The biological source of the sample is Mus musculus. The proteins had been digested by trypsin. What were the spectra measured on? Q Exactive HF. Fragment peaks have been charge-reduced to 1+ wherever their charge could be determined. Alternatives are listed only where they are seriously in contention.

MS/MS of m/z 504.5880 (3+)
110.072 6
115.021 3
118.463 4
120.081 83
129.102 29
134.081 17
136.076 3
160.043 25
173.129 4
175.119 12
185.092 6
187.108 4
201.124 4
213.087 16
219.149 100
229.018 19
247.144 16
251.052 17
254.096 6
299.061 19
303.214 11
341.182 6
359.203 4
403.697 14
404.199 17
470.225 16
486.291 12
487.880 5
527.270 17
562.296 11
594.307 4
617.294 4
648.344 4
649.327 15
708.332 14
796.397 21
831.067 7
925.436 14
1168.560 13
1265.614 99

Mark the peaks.
  303.214 y2
  562.296 y5
  649.327 y6
  796.397 y7
  925.436 y8
  527.270 y9++
  1168.560 y10
  1265.614 y11
  247.144 b2
  129.102 y1-H2O
  219.149 a2
  185.092 int(PD-CO)
  213.087 int(PD)
  341.182 int(PDK)
  470.225 int(PDKE)
  617.294 int(PDKEF)
  120.081 immonium F

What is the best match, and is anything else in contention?
FVPDKEFSGSDRK (prob. 99%)